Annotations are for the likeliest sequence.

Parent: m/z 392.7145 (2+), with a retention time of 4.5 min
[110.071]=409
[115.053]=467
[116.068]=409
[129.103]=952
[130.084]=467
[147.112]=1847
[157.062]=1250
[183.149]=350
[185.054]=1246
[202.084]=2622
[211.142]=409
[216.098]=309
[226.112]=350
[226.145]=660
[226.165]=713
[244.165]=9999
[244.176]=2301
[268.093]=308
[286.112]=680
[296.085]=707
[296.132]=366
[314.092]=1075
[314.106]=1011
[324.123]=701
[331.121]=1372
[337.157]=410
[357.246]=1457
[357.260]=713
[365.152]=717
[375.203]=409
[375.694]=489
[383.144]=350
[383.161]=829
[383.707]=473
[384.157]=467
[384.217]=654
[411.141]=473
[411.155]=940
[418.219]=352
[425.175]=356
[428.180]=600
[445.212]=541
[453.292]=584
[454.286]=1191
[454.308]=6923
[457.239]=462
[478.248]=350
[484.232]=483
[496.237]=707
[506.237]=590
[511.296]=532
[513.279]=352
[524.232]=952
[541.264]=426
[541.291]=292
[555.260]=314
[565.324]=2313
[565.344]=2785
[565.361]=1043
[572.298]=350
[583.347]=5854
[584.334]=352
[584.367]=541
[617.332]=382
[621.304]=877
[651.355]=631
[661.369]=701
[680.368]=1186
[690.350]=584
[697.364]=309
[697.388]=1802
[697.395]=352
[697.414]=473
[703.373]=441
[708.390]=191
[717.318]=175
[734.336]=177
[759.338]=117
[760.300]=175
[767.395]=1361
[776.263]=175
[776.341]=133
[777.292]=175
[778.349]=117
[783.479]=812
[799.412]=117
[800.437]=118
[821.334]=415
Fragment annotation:
- y1, 147.112
- y2, 244.165
- y3, 357.246
- y4, 454.308
- y5, 583.347
- y6, 697.388
- b2, 202.084
- b3, 331.121
- b4, 428.180
- b5, 541.264
- y1-18, 129.103
- y1-17, 130.084
- y5-18, 565.344
- y6-17, 680.368
- b2-17, 185.054
- b3-17, 314.092
- b4-17, 411.155
- b5-17, 524.232
- p-18^2+, 383.707
- int(PL-28), 183.149
- int(PL), 211.142
Rank 1: SNEPLPK
Posterior probability: 0.99
Other candidates: none
Intensity explained: 54% | Cleavages seen: 6 of 6 | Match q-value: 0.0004 | Species: Strongyloides stercoralis | Residues the ladder does not order: none

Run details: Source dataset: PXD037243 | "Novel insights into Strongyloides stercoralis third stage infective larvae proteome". Sample species: Strongyloides stercoralis. The study characterises the proteome of Strongyloides stercoralis infective third-stage larvae (iL3) cultured from the stool of an infected person. Identified proteins were annotated by GO and InterPro terms and screened for low homology and predicted B-cell epitopes to propose serodiagnostic candidates. There is no comparison between conditions. Sample details: material: infective third-stage larvae (iL3); time: 3 days agar plate culture; extract: RapiGest SF in TEAB lysate, tryptic digest. The digesting enzyme was trypsin. The mass spectrometer was TripleTOF 5600.